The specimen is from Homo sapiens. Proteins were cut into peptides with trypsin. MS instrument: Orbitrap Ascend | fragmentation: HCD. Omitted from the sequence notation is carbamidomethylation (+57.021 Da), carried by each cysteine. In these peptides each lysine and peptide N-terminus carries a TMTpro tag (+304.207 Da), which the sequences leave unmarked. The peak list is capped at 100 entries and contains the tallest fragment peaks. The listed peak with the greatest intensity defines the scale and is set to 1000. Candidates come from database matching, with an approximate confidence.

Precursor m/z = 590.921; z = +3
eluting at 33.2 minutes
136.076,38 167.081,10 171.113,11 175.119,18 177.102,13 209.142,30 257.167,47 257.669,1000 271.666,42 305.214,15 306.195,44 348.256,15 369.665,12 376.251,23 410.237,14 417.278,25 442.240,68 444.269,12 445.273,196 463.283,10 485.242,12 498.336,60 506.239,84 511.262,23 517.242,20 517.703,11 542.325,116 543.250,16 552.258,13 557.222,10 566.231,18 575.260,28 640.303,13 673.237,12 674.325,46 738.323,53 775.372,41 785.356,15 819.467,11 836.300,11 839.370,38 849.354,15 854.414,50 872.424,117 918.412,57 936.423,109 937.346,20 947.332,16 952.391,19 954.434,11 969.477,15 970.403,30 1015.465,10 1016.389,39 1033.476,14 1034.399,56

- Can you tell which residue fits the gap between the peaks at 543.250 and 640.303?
  Spacing 97.053 -> proline (P), residue mass 97.053.

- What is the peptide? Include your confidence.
  AS[+79.9663]PPPTYS[+79.9663]PSM[+15.9949]R
Posterior probability: 99%
Other candidates: nothing close

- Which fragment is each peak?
  136.076 (imm Y) | 175.119 (y(1)) | 305.214 (whole tag) | 348.256 (a(1)) | 369.665 (y(6)-H3PO4++) | 376.251 (b(1)) | 442.240 (y(4)-CH4SO) | 445.273 (b(2)-H3PO4) | 506.239 (y(4)) | 517.242 (y(9)-H3PO4++) | 517.703 (y(8)++) | 542.325 (b(3)-H3PO4) | 543.250 (b(2)) | 557.222 (y(9)-H2O++) | 566.231 (y(9)++) | 575.260 (y(5)-H3PO4) | 640.303 (b(3)) | 673.237 (y(5)) | 738.323 (y(6)-H3PO4) | 836.300 (y(6)) | 839.370 (y(7)-H3PO4) | 936.423 (y(8)-H3PO4) | 937.346 (y(7)) | 970.403 (y(8)-CH4SO) | 1016.389 (y(8)-H2O) | 1033.476 (y(9)-H3PO4) | 1034.399 (y(8))

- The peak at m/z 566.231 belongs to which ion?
  m/z 566.231 = y(9)++; the last 9 residues (PPTYSPSMR), charge 2+.

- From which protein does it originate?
  Protein tweety homolog 2 (TTYH2, Q9BSA4), residues 503 to 514.

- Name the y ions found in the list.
  y1, y4, y5, y6, y7, y8 and y9.